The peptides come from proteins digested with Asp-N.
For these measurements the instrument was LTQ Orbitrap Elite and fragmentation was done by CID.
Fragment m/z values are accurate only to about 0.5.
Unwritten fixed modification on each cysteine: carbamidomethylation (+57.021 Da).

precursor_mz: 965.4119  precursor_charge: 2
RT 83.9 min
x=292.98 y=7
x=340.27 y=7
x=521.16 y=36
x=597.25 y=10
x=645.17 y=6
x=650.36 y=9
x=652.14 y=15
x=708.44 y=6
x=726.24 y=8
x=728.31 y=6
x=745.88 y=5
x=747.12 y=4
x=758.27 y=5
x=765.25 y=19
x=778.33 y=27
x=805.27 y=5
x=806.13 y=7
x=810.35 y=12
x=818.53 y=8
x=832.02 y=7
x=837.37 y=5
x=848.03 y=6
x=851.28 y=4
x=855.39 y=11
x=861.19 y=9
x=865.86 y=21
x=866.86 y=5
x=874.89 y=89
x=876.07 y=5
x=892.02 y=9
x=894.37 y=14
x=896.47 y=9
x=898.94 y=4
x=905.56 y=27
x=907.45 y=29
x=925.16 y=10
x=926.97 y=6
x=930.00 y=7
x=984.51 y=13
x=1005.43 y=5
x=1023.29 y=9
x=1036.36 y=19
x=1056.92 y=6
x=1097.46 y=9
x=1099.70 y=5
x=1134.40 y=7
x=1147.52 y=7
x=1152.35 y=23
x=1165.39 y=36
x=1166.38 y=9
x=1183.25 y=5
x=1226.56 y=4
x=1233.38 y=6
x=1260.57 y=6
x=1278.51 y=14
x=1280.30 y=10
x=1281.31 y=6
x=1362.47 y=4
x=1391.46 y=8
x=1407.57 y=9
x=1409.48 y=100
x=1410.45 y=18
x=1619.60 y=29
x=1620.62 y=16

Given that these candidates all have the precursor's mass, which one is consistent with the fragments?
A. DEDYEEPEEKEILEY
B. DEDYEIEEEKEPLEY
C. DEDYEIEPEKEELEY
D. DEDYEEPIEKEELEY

The answer is B.

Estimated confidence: secure, 99%
Ions assigned: 292.98 = y2-H2O+, 521.16 = y4+, 650.36 = y5+, 652.14 = b5+, 765.25 = b6+, 778.33 = y6+, 810.35 = b13++, 874.89 = b14++, 894.37 = b7+, 898.94 = y14-H2O++, 907.45 = y7+, 1005.43 = b8-H2O+, 1023.29 = b8+, 1036.36 = y8+, 1134.40 = b9-H2O+, 1147.52 = y9-H2O+, 1152.35 = b9+, 1165.39 = y9+, 1166.38 = y9+ 13C, 1260.57 = y10-H2O+, 1278.51 = y10+, 1280.30 = b10+, 1281.31 = b10+ 13C, 1391.46 = b11-H2O+, 1407.57 = y11+, 1409.48 = b11+, 1410.45 = b11+ 13C, 1619.60 = b13+, 1620.62 = b13+ 13C